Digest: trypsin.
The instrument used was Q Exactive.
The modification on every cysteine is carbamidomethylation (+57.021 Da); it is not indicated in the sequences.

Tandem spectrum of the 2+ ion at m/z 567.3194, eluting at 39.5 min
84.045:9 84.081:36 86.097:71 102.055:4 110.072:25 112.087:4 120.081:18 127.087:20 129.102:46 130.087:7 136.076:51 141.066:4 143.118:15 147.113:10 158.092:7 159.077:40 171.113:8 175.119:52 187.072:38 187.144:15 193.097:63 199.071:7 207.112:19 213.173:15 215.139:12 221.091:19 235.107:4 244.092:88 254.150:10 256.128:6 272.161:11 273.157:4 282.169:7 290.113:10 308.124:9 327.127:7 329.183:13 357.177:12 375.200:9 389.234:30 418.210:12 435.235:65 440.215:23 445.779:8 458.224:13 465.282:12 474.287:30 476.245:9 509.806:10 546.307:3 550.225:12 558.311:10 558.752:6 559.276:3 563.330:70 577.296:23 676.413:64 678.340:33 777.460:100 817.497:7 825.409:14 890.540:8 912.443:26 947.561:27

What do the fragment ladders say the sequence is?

The precursor, m/z 567.3194 with charge state 2+, has neutral mass 1132.624 Da.

y series, C-terminal residue first, counted from water plus a proton (19.018):
y1 175.119: +156.101 = R
y3 435.235: +260.116 = a gap, perhaps L/I + M(+15.99), or P + Y
y4 563.330: +128.095 = K
y5 676.413: +113.083 = L/I
y6 777.460: +101.047 = T
y7 890.540: +113.080 = L/I
y8 947.561: +57.021 = G
From the last y ion to the whole peptide (MH+): 186.07 = a gap, perhaps W, or A + D, or E + G

b ions in order from the N-terminus, measured from a proton (1.007):
b(n) 187.072: +186.065 = a gap, perhaps W, or A + D, or E + G
b(n) 244.092: +57.020 = G
b(n) 357.177: +113.085 = L/I
b(n) 458.224: +101.047 = T

Putting the steps together: {186.065}GLTLK{260.116}R. This is not a full sequence. Each L may be isoleucine.

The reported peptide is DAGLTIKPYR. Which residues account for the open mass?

DA accounts for the 186.065 gap (calc. 186.064).
PY accounts for the 260.116 gap (calc. 260.116).
Its calculated mass is 1132.624 Da, and the precursor gives 1132.624.

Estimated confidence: confident
Peak annotations: y6 = 777.46; b3 = 244.09; imm(L/I) = 86.10; y4 = 563.33; y3 = 435.24; y5 = 676.41; y1 = 175.12; imm(Y) = 136.08; a2 = 159.08; b2 = 187.07; imm(K-NH3) = 84.08; y8 2+ = 474.29; y6 2+ = 389.23; y8 = 947.56; b5-H2O = 440.22; int. GL-CO = 143.12; int. LT-CO = 187.14; b5 = 458.22; a4 = 329.18; int. LT = 215.14; b4 = 357.18; y8-H2O 2+ = 465.28; y3-NH3 = 418.21; int. GLT = 272.16; y9 2+ = 509.81; precursor-H2O 2+ = 558.31; int. GLT-H2O = 254.15; y7 = 890.54; y7 2+ = 445.78; int. GL = 171.11; y1-NH3 = 158.09; imm(R-NH3) = 112.09; y4-NH3 = 546.31
Likely also present: GYSFTTTAER (2+), giving b2 = 221.09; b3 = 308.12; y3 = 375.20; y4 = 476.25; y5 = 577.30; y6 = 678.34; y7 = 825.41; y8 = 912.44